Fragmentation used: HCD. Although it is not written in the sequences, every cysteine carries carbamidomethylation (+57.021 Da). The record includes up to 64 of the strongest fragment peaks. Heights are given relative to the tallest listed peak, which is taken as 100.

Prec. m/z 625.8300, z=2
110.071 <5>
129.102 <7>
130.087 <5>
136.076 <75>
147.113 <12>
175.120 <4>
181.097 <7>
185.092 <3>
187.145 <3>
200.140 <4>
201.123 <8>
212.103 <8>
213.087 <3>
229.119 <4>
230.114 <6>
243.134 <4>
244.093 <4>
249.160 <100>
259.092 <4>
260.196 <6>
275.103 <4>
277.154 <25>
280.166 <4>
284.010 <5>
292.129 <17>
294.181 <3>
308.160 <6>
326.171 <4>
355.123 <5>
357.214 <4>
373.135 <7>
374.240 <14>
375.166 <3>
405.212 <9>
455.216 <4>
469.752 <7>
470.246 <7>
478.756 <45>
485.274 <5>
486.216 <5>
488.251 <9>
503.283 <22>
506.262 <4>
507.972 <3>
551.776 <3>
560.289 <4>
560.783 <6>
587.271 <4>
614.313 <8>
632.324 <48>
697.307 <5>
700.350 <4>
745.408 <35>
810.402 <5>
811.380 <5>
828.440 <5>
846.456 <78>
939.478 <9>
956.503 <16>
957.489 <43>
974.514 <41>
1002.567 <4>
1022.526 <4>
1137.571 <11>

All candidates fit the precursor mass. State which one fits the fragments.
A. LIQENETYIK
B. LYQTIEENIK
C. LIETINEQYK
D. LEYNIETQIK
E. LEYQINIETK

Answer: B
Counting the matched b and y ions gives 3 for A, 12 for B, 2 for C, 4 for D and 3 for E.

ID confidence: strong
Fragment annotation: 129.10 = y1-H2O, 130.09 = y1-NH3, 136.08 = Imm-Y, 147.11 = y1, 212.10 = int QT-H2O, 230.11 = int QT, 243.13 = int IE, 244.09 = int EN, 249.16 = a2, 259.09 = int EE, 260.20 = y2, 277.15 = b2, 292.13 = int YQ, 355.12 = int EEN-H2O, 357.21 = y3-NH3, 373.14 = int EEN, 374.24 = y3, 405.21 = b3, 478.76 = y8-H2O 2+, 485.27 = y4-H2O, 486.22 = int IEEN, 488.25 = b4-H2O, 503.28 = y4, 506.26 = b4, 560.29 = y9-H2O 2+, 560.78 = y9-NH3 2+, 614.31 = y5-H2O, 632.32 = y5, 745.41 = y6, 828.44 = y7-H2O, 846.46 = y7, 956.50 = y8-H2O, 957.49 = y8-NH3, 974.51 = y8, 1137.57 = y9